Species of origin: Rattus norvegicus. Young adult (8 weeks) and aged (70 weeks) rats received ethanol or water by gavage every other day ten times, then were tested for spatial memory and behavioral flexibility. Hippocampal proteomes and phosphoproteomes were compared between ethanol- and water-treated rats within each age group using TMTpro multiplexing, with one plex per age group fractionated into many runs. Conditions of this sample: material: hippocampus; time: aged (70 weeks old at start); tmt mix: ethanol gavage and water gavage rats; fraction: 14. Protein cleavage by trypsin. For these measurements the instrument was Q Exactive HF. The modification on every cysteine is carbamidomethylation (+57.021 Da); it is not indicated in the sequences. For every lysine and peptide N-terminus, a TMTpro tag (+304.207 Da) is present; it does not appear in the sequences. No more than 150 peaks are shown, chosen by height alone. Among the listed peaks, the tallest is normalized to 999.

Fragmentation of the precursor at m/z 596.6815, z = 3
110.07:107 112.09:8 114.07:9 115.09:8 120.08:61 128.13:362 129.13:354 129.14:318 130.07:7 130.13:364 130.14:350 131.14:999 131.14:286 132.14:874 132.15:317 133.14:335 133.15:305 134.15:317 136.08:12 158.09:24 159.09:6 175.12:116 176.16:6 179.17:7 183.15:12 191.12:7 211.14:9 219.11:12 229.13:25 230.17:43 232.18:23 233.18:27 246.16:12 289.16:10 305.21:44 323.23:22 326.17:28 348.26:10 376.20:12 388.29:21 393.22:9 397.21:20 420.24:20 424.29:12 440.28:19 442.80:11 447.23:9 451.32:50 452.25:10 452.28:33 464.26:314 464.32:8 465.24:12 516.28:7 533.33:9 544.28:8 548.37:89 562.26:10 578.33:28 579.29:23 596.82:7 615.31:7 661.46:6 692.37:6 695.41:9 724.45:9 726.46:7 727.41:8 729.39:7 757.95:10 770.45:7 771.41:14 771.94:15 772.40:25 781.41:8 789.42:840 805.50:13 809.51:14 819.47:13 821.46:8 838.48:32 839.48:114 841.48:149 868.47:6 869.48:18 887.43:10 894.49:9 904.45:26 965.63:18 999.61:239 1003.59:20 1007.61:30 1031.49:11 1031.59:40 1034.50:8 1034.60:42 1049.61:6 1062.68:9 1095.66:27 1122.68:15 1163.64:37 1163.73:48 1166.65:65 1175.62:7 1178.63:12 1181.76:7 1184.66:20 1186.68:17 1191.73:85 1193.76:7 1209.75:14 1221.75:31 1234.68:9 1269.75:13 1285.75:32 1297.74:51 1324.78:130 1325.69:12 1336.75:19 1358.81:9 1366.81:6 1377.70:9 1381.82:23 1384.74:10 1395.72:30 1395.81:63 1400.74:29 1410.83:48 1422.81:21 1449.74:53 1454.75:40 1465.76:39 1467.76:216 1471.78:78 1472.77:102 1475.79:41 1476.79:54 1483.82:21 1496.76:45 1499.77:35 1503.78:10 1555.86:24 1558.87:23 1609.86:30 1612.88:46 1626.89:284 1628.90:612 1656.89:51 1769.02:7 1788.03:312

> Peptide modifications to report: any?
The answer is no.

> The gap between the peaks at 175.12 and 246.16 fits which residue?
Gap: 71.04 | Match: alanine (A) | Residue mass: 71.04

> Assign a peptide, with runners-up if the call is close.
FKDPLDAFAR
Assignment confidence: 99%

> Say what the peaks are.
112.09 [imm(R-NH3)]; 120.08 [imm(F)]; 128.13 [reporter]; 129.13 [reporter]; 129.14 [reporter]; 130.13 [reporter]; 130.14 [reporter]; 131.14 [reporter]; 131.14 [reporter]; 132.14 [reporter]; 132.15 [reporter]; 133.14 [reporter]; 133.15 [reporter]; 134.15 [reporter]; 158.09 [y1-NH3]; 175.12 [y1]; 229.13 [y2-NH3]; 246.16 [y2]; 305.21 [tag ion]; 326.17 [int. DPL]; 376.20 [y3-NH3]; 393.22 [y3]; 397.21 [int. PLDA]; 424.29 [a1]; 442.80 [b2 2+]; 447.23 [y4-NH3]; 452.28 [b1]; 464.26 [y4]; 544.28 [int. PLDAF]; 562.26 [y5-NH3]; 579.29 [y5]; 615.31 [int. PLDAFA]; 692.37 [y6]; 771.41 [y7-H2O]; 771.94 [b8 2+]; 772.40 [y7-NH3]; 789.42 [y7]; 887.43 [y8-NH3]; 904.45 [y8]; 999.61 [b3]; 1181.76 [a5]; 1191.73 [b5-H2O]; 1209.75 [b5]; 1324.78 [b6]; 1336.75 [y9]; 1395.81 [b7]; 1788.03 [p]

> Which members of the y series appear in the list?
y1, y2, y3, y4, y5, y6, y7, y8 and y9.

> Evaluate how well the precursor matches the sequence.
A theoretical m/z of 596.6815 puts the error at 0.0 ppm.

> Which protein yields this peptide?
ArfGAP with dual PH domains 1 (Adap1, A0A8I5ZRW6), residues 335 to 344; the same sequence is also encoded elsewhere (other genes: 2).

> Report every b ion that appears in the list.
b1, b2, b3, b5, b6, b7 and b8.